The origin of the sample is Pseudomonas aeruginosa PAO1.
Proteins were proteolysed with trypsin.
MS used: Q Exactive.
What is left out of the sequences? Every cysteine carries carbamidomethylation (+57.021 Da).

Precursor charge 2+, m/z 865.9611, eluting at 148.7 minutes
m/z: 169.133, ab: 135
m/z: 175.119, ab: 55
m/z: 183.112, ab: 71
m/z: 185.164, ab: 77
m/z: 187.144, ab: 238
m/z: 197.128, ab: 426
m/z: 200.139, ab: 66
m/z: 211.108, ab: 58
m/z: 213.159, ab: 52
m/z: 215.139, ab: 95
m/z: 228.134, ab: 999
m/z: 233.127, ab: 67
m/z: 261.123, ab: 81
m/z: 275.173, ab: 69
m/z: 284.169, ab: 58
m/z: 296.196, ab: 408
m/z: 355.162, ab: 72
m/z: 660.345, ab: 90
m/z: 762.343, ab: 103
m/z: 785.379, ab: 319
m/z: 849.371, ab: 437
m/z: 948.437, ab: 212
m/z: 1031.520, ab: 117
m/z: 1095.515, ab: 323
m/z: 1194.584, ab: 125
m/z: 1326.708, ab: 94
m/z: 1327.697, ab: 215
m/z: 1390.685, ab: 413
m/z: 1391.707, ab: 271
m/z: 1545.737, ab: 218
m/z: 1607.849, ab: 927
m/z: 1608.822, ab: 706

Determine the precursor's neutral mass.
The neutral mass is 1729.908 Da, from (m/z − 1.00728) × 2.

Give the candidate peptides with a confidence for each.
LNIPVVFVSGGPM[Oxidation]EAGK, probability 0.99

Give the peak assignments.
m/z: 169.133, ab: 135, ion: ?
m/z: 175.119, ab: 55, ion: ?
m/z: 183.112, ab: 71, ion: ?
m/z: 185.164, ab: 77, ion: ?
m/z: 187.144, ab: 238, ion: ?
m/z: 197.128, ab: 426, ion: ?
m/z: 200.139, ab: 66, ion: a2
m/z: 211.108, ab: 58, ion: b2-NH3
m/z: 213.159, ab: 52, ion: ?
m/z: 215.139, ab: 95, ion: ?
m/z: 228.134, ab: 999, ion: b2
m/z: 233.127, ab: 67, ion: ?
m/z: 261.123, ab: 81, ion: ?
m/z: 275.173, ab: 69, ion: y3
m/z: 284.169, ab: 58, ion: ?
m/z: 296.196, ab: 408, ion: int PVV
m/z: 355.162, ab: 72, ion: ?
m/z: 660.345, ab: 90, ion: ?
m/z: 762.343, ab: 103, ion: y8
m/z: 785.379, ab: 319, ion: y9-CH4SO
m/z: 849.371, ab: 437, ion: y9
m/z: 948.437, ab: 212, ion: y10
m/z: 1031.520, ab: 117, ion: ?
m/z: 1095.515, ab: 323, ion: y11
m/z: 1194.584, ab: 125, ion: y12
m/z: 1326.708, ab: 94, ion: y14-CH4SO
m/z: 1327.697, ab: 215, ion: b13
m/z: 1390.685, ab: 413, ion: y14
m/z: 1391.707, ab: 271, ion: ?
m/z: 1545.737, ab: 218, ion: ?
m/z: 1607.849, ab: 927, ion: ?
m/z: 1608.822, ab: 706, ion: ?

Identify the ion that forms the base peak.
At m/z 228.134: b2, corresponding to the first 2 residues (LN), charge 1+.

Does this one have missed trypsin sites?
Missed sites: 0.